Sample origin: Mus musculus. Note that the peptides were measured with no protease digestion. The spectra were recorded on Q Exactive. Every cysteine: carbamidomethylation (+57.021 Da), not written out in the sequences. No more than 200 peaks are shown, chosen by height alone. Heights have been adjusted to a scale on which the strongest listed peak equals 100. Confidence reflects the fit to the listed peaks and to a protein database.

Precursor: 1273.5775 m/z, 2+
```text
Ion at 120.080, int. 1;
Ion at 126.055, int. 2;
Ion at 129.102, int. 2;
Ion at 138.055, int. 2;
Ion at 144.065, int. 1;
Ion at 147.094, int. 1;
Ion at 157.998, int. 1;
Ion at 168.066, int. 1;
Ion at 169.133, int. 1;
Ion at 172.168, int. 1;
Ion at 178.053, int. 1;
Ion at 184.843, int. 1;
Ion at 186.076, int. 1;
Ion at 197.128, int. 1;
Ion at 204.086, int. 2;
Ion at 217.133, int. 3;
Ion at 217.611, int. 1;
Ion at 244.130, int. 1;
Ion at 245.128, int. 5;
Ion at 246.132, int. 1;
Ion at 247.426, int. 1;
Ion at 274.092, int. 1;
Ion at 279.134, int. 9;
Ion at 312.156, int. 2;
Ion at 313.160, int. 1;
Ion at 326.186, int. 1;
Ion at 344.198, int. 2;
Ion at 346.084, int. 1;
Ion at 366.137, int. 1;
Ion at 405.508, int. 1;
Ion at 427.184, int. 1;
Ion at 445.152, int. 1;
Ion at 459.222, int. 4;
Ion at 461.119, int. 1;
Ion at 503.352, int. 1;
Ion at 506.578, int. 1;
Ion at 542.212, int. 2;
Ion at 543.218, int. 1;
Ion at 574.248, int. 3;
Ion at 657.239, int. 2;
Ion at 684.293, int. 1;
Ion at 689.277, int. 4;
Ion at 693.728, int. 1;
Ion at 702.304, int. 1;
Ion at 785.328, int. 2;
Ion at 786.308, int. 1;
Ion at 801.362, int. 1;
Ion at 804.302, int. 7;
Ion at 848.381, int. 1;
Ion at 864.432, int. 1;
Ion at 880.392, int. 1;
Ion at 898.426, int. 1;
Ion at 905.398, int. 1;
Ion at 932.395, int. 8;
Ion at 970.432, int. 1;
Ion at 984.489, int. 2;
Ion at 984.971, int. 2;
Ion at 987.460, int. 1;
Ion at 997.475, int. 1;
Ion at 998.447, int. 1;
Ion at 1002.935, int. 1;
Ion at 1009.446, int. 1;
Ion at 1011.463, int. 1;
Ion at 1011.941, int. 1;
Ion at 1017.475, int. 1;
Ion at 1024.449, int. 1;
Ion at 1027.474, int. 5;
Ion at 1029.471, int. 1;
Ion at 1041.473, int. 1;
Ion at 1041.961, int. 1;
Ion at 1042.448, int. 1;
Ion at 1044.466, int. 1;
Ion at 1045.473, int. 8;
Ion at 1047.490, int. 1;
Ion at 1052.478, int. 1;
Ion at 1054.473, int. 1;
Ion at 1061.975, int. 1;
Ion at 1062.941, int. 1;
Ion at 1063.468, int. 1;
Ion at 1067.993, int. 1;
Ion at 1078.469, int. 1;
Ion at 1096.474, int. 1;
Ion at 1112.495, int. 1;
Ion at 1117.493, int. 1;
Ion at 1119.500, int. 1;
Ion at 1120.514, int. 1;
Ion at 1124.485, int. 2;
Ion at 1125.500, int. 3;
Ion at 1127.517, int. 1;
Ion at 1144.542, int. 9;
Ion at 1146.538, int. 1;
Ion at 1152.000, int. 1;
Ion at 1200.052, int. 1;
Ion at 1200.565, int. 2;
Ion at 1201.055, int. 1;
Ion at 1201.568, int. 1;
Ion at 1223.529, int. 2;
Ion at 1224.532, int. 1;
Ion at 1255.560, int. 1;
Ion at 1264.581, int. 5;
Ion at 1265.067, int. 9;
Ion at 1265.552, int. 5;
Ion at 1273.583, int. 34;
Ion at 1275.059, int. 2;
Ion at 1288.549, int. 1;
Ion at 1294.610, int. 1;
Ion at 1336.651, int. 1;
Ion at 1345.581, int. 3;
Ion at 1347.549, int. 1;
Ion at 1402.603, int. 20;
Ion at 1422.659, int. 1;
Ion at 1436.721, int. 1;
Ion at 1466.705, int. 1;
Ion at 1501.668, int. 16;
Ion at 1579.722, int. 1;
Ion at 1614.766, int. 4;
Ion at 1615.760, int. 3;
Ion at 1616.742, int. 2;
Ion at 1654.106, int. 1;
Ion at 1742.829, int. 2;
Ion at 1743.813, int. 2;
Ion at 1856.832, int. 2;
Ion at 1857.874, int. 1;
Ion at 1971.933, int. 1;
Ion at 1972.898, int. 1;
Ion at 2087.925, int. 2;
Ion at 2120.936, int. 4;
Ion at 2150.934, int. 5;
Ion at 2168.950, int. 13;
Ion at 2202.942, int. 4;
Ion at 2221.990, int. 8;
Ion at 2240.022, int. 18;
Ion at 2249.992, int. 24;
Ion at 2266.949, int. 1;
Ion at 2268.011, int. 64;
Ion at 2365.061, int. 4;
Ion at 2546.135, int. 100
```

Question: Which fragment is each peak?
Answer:
- y2, 279.134
- y8, 1024.449
- y9, 1125.500
- y10, 1288.549
- y11, 1345.581
- y12, 1402.603
- y13, 1501.668
- y14, 1614.766
- y15, 1742.829
- y16, 1857.874
- y17, 1972.898
- y18, 2087.925
- y18 2+, 1044.466
- y19, 2202.942
- y21 2+, 1200.052
- b2, 245.128
- b3, 344.198
- b4, 459.222
- b5, 574.248
- b6, 689.277
- b7, 804.302
- b8, 932.395
- b9, 1045.473
- b10, 1144.542
- b18 2+, 1041.473
- b19, 2168.950
- b20, 2268.011
- b21, 2365.061
- b3-H2O, 326.186
- b9-H2O, 1027.474
- b10-NH3, 1127.517
- b19-H2O, 2150.934
- b20-H2O, 2249.992
- a2, 217.133
- a20, 2240.022
- precursor-H2O 2+, 1264.581
- precursor-NH3 2+, 1265.067
- precursor, 2546.135
- PV-CO internal, 169.133
- PV internal, 197.128
- DK internal, 244.130
- PVD internal, 312.156
- DDD internal, 346.084
- PVDD internal, 427.184
- VDDD internal, 445.152
- F immonium, 120.080
- b2 iso1, 246.132
- PVD internal iso1, 313.160
- y14 iso1, 1615.760

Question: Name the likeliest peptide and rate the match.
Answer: FPVDDDDKIVGGYTCRENSVPY (near certain, 99%)

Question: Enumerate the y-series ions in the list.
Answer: y2, y8, y9, y10, y11, y12, y13, y14, y15, y16, y17, y18, y19 and y21.

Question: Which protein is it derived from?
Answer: Trypsin-4 (Try4, Q9R0T7), residues 16 to 37; number of other genes with the same peptide: 2.